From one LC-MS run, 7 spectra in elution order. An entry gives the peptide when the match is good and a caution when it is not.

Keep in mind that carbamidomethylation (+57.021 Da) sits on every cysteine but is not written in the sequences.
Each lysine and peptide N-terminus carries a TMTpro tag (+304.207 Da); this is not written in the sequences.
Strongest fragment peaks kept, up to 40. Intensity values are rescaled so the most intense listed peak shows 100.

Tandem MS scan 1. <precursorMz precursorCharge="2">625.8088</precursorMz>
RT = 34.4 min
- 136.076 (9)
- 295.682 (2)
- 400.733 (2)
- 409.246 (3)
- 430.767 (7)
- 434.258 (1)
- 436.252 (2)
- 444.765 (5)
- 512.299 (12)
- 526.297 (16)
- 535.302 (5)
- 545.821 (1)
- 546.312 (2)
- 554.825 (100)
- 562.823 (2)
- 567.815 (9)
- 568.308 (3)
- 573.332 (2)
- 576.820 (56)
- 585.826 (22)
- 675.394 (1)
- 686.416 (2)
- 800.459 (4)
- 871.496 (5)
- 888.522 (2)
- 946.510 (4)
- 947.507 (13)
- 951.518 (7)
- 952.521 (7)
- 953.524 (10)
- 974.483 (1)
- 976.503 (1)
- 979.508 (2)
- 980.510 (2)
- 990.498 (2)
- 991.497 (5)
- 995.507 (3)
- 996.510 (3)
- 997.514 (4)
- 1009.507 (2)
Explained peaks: 434.258 is b(1), 409.246 is b(4)^2, 888.522 is b(5), 444.765 is b(5)^2, 573.332 is b(2)-17, 686.416 is b(3)-17, 800.459 is b(4)-17, 400.733 is b(4)-17^2, 871.496 is b(5)-17, 436.252 is b(5)-17^2, 576.820 is prec-98^2, 136.076 is immonium Y
Putative peptide: ERLNAY[+79.9663]T
Estimated confidence: likely
Could also be: ERLNAYT[+79.9663] [long shot]

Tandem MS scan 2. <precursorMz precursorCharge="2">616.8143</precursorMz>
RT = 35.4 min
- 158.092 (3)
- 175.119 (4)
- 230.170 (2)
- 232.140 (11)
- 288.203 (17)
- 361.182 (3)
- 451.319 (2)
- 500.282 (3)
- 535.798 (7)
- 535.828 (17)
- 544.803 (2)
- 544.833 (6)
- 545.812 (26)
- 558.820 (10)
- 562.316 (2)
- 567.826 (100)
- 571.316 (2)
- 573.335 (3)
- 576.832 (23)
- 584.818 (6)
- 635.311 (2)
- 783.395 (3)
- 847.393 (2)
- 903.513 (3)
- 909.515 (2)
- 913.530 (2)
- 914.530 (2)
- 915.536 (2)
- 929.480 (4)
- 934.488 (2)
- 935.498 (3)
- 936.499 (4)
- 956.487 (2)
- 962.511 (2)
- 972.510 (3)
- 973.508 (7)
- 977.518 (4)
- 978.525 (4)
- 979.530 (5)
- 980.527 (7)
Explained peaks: 175.119 is y(1), 232.140 is y(2), 361.182 is y(3), 573.335 is y(5), 158.092 is y(1)-17, 562.316 is b(3)-98, 903.513 is b(6)-98, 567.826 is prec-98^2
Putative peptide: S[+79.9663]TSLVEGR
Estimated confidence: toss-up
Could also be: STS[+79.9663]LVEGR [long shot]; ST[+79.9663]SLVEGR [long shot]

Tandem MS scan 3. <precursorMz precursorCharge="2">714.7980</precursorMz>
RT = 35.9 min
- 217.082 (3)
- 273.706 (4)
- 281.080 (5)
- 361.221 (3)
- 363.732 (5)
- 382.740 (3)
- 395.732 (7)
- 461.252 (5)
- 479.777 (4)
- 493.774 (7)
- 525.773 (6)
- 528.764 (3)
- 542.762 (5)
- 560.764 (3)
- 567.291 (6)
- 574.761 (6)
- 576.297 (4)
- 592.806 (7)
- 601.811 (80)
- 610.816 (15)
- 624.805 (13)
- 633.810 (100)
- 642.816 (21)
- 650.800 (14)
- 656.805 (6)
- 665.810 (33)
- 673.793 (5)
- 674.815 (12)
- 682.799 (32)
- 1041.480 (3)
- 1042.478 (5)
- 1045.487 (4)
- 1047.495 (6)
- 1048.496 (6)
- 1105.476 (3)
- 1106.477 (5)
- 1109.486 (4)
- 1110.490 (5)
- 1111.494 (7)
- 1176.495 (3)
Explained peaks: 281.080 is y(2), 574.761 is b(6)^2, 217.082 is y(2)-64, 395.732 is b(4)-98^2, 461.252 is b(5)-98^2, 525.773 is b(6)-98^2, 665.810 is prec-98^2, 682.799 is prec-64^2
Putative peptide: RLM[+15.9949]S[+79.9663]MEM[+15.9949]D
Estimated confidence: very likely
Theoretical neutral mass: 1427.5821 Da
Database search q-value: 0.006
Order not fixed by the main ion series: R1-E6, M7-D8

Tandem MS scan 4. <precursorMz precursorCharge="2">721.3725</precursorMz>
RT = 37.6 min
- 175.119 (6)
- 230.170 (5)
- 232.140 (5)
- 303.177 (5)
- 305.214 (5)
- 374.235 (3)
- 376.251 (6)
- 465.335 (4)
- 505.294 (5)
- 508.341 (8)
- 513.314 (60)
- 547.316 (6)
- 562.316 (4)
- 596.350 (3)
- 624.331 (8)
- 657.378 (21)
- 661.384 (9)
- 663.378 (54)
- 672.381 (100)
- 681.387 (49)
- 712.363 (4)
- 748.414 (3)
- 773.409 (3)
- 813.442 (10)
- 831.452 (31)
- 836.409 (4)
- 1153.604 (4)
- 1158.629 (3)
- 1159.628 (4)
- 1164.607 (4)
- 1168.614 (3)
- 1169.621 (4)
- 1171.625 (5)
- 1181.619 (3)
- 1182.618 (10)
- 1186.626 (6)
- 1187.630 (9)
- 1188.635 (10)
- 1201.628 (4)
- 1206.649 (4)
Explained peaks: 175.119 is y(1), 232.140 is y(2), 303.177 is y(3), 513.314 is y(5), 376.251 is b(1), 505.294 is b(2), 562.316 is b(3), 661.384 is b(4), 748.414 is b(5), 596.350 is y(6)-98, 831.452 is b(6)-98, 672.381 is prec-98^2, 712.363 is prec-18^2, 305.214 is whole tag
Putative peptide: AEGVST[+79.9663]PLAGR
Estimated confidence: near certain
Theoretical neutral mass: 1440.7298 Da
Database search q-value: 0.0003
Order not fixed by the main ion series: P7-L8

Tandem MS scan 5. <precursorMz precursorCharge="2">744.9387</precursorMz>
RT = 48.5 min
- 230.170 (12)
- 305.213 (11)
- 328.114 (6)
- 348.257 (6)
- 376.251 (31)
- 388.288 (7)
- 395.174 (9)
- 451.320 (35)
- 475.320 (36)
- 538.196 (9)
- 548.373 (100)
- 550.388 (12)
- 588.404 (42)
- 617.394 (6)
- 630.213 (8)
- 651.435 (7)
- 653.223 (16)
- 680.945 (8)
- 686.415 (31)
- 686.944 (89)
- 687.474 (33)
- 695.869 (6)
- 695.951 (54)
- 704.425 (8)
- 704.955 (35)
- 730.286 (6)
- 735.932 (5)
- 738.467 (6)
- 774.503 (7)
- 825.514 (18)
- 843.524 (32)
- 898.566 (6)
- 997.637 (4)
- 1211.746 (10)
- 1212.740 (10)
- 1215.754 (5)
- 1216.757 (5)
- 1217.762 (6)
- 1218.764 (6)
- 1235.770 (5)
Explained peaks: 451.320 is y(1), 548.373 is y(2), 376.251 is b(1), 475.320 is b(2), 588.404 is b(3), 687.474 is b(4), 774.503 is b(5), 617.394 is y(3)-98, 704.425 is y(4)-98, 843.524 is b(6)-98, 348.257 is a(1), 695.951 is prec-98^2, 735.932 is prec-18^2, 305.213 is whole tag
Putative peptide: AVIVSS[+79.9663]PK
Estimated confidence: near certain
Theoretical neutral mass: 1487.8610 Da
Order not fixed by the main ion series: none

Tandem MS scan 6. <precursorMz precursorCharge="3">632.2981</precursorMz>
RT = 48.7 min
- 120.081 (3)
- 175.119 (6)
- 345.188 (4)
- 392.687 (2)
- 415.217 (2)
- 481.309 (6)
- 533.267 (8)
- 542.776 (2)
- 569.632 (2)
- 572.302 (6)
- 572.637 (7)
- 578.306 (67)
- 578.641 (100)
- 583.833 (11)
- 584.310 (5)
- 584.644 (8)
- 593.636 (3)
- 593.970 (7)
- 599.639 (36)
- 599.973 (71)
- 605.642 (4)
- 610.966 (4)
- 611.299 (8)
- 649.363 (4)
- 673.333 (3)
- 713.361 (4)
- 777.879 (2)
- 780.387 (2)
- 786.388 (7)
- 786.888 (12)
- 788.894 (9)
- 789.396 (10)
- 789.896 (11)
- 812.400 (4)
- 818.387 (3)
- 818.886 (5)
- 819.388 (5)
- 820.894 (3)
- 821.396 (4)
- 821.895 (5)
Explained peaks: 175.119 is y(1), 533.267 is y(5), 345.188 is y(6)^2, 713.361 is b(4), 415.217 is y(8)-98^2, 542.776 is y(11)-98^2, 673.333 is y(14)-98^2, 649.363 is b(4)-64, 599.639 is prec-98^3, 610.966 is prec-64^3, 120.081 is immonium F, 599.973 is prec-98^3 M+1, 611.299 is prec-64^3 M+1
Putative peptide: M[+15.9949]FGGPGTAS[+79.9663]RPSSSR
Estimated confidence: likely
Could also be: M[+15.9949]FGGPGT[+79.9663]ASRPSSSR [long shot]

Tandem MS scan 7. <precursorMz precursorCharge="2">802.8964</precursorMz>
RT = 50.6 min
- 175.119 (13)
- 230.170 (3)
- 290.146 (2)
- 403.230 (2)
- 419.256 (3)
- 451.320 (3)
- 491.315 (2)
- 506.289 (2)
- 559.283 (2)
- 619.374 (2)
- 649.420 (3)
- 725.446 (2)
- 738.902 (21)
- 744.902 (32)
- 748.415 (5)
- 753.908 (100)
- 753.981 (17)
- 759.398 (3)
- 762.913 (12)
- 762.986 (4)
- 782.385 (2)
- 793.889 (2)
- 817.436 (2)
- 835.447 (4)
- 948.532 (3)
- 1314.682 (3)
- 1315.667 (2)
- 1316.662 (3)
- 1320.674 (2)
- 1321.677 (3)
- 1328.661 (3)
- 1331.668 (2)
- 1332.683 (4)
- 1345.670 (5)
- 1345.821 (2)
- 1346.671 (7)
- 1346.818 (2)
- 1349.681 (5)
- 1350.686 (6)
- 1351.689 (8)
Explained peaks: 175.119 is y(1), 290.146 is y(2), 403.230 is y(3), 419.256 is b(1), 506.289 is b(2), 619.374 is b(3), 748.415 is b(4), 835.447 is b(5), 948.532 is b(6), 559.283 is y(5)-98, 759.398 is y(7)-98, 817.436 is b(5)-18, 753.908 is prec-98^2, 793.889 is prec-18^2
Putative peptide: NSLESIS[+79.9663]SIDR
Estimated confidence: toss-up
Could also be: NSLESISS[+79.9663]IDR [toss-up]

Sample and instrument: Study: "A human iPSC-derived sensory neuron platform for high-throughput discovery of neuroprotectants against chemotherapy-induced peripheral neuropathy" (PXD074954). The sample under study is from Homo sapiens. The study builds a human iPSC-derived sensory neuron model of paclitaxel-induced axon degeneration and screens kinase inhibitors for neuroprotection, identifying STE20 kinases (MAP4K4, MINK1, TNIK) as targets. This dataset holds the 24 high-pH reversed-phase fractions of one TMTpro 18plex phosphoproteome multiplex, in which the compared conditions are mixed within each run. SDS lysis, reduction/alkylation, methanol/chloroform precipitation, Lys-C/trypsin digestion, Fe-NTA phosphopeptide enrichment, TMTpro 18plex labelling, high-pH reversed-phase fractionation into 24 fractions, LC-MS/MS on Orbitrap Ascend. Experimental condition: run type: fraction series; extract: Fe-NTA phosphopeptide enrichment; fraction: 9. Enzyme: trypsin. Instrument and fragmentation method: Orbitrap Ascend, HCD.